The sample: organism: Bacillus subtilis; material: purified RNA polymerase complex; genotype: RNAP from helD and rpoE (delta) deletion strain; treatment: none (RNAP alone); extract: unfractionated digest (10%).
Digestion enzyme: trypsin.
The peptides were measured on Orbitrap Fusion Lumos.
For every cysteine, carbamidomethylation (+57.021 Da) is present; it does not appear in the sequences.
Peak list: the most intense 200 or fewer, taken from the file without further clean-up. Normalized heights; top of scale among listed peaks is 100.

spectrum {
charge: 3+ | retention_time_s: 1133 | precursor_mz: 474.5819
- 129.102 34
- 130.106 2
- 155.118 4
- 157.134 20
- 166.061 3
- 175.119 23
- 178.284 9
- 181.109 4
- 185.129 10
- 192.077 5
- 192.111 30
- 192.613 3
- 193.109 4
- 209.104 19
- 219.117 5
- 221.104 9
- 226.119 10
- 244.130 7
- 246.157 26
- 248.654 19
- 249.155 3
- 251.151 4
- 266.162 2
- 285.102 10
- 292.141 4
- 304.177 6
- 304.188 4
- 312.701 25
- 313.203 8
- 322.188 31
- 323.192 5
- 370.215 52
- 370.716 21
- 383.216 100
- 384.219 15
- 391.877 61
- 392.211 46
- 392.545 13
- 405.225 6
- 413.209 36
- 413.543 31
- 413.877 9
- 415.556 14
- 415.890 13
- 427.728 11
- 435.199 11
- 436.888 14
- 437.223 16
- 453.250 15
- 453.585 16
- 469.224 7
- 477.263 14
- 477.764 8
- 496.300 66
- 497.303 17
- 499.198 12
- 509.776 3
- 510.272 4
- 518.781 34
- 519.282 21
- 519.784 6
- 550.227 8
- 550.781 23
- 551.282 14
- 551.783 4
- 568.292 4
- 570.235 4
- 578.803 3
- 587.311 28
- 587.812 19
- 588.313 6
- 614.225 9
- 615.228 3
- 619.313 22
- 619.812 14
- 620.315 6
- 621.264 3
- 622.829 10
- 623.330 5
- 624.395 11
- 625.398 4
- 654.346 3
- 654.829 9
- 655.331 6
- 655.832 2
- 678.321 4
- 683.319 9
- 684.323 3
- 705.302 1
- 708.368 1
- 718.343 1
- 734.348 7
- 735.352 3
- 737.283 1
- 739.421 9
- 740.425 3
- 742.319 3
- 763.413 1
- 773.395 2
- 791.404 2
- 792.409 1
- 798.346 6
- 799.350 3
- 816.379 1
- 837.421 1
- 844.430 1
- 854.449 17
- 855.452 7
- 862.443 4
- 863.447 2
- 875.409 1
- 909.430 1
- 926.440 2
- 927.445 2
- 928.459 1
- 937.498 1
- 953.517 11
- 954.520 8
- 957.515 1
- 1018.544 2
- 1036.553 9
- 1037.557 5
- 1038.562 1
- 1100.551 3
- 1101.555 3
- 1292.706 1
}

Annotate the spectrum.
157.134 a2, 175.119 y1, 181.109 internal AH-CO, 185.129 b2, 192.111 y3^2+, 192.613 y3^2+ 13C, 209.104 internal AH, 244.130 internal DK, 246.157 y2, 248.654 y4^2+, 249.155 y4^2+ 13C, 251.151 internal LH, 285.102 internal HM(+15.99), 304.177 b3-H2O, 304.188 y5-NH3^2+, 312.701 y5^2+, 313.203 y5^2+ 13C, 322.188 b3, 323.192 b3 13C, 370.215 y6^2+, 370.716 y6^2+ 13C, 383.216 y3, 384.219 y3 13C, 405.225 b4-CH4SO, 413.209 y10^3+, 413.543 y10^3+ 13C, 413.877 y10^3+ 13C2, 427.728 y7^2+, 436.888 y11^3+, 437.223 y11^3+ 13C, 453.250 precursor-CH4SO^3+, 453.585 precursor-CH4SO^3+ 13C, 469.224 b4, 477.263 y8^2+, 477.764 y8^2+ 13C, 496.300 y4, 497.303 y4 13C, 499.198 internal HM(+15.99)VD, 518.781 y9-CH4SO^2+, 519.282 y9-CH4SO^2+ 13C, 519.784 y9-CH4SO^2+ 13C2, 550.781 y9^2+, 551.282 y9^2+ 13C, 551.783 y9^2+ 13C2, 568.292 b5, 587.311 y10-CH4SO^2+, 587.812 y10-CH4SO^2+ 13C, 588.313 y10-CH4SO^2+ 13C2, 619.313 y10^2+, 619.812 y10^2+ 13C, 620.315 y10^2+ 13C2, 622.829 y11-CH4SO^2+, 623.330 y11-CH4SO^2+ 13C, 624.395 y5, 625.398 y5 13C, 654.829 y11^2+, 655.331 y11^2+ 13C, 655.832 y11^2+ 13C2, 683.319 b6, 684.323 b6 13C, 734.348 b7-CH4SO, 735.352 b7-CH4SO 13C, 739.421 y6, 740.425 y6 13C, 798.346 b7, 799.350 b7 13C, 837.421 y7-NH3, 854.449 y7, 855.452 y7 13C, 862.443 b8-CH4SO, 863.447 b8-CH4SO 13C, 926.440 b8, 927.445 b8 13C, 953.517 y8, 954.520 y8 13C, 1036.553 y9-CH4SO, 1037.557 y9-CH4SO 13C, 1038.562 y9-CH4SO 13C2, 1100.551 y9, 1101.555 y9 13C

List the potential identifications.
1. LAHM(+15.99)VDDKLHAR - 99%